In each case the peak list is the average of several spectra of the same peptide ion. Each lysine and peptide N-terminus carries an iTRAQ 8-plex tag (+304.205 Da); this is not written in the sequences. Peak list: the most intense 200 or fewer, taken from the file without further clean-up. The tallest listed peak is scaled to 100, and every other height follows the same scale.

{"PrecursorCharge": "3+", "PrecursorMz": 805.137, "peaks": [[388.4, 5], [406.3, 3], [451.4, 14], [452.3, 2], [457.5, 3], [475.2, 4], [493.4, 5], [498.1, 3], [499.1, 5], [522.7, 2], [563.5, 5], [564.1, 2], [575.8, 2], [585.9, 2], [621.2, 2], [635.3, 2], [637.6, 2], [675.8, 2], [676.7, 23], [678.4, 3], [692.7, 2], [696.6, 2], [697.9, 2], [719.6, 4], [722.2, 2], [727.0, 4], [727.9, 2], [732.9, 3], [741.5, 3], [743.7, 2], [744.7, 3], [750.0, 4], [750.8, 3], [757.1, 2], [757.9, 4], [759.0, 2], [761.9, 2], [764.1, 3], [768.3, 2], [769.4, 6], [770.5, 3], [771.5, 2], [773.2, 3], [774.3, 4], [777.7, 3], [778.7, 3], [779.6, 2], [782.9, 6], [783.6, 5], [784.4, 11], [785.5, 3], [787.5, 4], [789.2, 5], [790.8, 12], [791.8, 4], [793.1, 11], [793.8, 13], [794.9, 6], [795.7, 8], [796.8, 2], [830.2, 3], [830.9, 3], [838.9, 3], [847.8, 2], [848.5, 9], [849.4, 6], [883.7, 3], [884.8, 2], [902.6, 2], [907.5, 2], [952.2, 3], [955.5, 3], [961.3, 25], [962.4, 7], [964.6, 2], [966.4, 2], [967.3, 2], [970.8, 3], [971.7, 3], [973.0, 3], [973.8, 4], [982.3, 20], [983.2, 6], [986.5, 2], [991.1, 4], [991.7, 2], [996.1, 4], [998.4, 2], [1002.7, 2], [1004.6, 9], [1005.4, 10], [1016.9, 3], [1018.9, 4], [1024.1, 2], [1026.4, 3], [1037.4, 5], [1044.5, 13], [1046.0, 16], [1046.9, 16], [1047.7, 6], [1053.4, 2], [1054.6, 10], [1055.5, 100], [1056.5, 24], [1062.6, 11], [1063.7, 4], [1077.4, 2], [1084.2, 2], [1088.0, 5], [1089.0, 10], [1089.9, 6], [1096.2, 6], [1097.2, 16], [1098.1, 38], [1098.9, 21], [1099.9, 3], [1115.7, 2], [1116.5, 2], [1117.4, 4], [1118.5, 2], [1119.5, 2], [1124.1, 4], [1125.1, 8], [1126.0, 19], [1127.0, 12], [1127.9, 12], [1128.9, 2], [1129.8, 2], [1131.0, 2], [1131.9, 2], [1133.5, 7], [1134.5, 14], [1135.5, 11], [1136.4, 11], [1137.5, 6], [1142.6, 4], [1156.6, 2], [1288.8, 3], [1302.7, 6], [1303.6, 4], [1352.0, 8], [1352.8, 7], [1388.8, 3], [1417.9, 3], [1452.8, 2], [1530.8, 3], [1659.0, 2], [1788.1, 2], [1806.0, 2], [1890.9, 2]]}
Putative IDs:
1. TSPEELTPEEIKK [99%]
Share of listed intensity explained: 23%
Bond coverage: 9 of 12
Order not fixed by the main ion series: P3-E4, P8-E9, E10-I11
Marked peaks: b1 = 406.3, y1 = 451.4, y1 iso1 = 452.3, b2 = 493.4, y6^2 = 676.7, b4 = 719.6, y7^2 = 727.0, y8^2 = 783.6, b5 = 848.5, b5 iso1 = 849.4, y2 = 883.7, y2 iso1 = 884.8, y11^2 = 961.3, b12^2 = 982.3, y12^2 = 1004.6, b7-H2O = 1044.5, b7 = 1062.6, b7 iso1 = 1063.7, y4 = 1126.0, y4 iso1 = 1127.0, b9 = 1288.8, y6 = 1352.0, y6 iso1 = 1352.8, b11 = 1530.8

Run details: The sample was prepared from Arabidopsis thaliana. The method of fragmentation was CID. The fragment scans are low resolution (about ±0.5 m/z).